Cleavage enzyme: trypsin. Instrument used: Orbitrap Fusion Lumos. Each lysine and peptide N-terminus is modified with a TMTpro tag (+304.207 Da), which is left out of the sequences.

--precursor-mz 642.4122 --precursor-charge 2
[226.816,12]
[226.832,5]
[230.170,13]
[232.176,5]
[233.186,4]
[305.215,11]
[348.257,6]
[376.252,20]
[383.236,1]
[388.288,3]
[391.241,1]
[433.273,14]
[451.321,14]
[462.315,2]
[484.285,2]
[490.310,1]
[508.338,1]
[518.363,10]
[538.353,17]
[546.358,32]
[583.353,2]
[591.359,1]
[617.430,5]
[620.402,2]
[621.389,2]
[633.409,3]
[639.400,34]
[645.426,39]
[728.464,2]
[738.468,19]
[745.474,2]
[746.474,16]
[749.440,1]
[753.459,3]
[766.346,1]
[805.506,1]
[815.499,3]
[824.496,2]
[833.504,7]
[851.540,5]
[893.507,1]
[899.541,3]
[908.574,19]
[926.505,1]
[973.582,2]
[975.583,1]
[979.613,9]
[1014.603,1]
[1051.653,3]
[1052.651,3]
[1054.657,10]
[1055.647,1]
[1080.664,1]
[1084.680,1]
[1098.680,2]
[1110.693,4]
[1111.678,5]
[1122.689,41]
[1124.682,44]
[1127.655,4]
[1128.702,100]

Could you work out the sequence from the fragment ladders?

The neutral mass of the precursor (m/z 642.4122, 2+) is 1282.810 Da.

Stepping through the y ions from the C-terminus, beginning from water plus a proton (19.018):
y1 451.321: +432.303 = K(+304.21)
y2 538.353: +87.032 = S
y3 639.400: +101.047 = T
y4 738.468: +99.068 = V
y6 908.574: +170.106 = tentatively A + V, or G + L/I, order unknown
Beyond the last y ion, up to the whole peptide (MH+): 375.24 = A with the terminal +304.21

b ladder as read from the N-terminus, with a proton (1.007) as the base:
b1 376.252: +375.245 = A with the terminal +304.21
b2 433.273: +57.021 = G
b3 546.358: +113.085 = L/I
b4 645.426: +99.068 = V
b5 746.474: +101.048 = T
b6 833.504: +87.030 = S
Remainder from the last b ion to MH+ minus water: 432.30 = K(+304.21)

The matching peptide is AGLVTSK; 1282.811 Da is its calculated mass. Telling L from I takes more than these masses.

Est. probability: 99%
Annotated peaks: {"y1": 451.321, "y2": 538.353, "y3": 639.400, "y4": 738.468, "y6": 908.574, "b1": 376.252, "b2": 433.273, "b3": 546.358, "b4": 645.426, "b5": 746.474, "b6": 833.504, "y3-H2O": 621.389, "b5-H2O": 728.464, "b6-H2O": 815.499, "a1": 348.257, "a3": 518.363, "a4": 617.430, "a6": 805.506, "prec-H2O²⁺": 633.409, "whole tag": 305.215}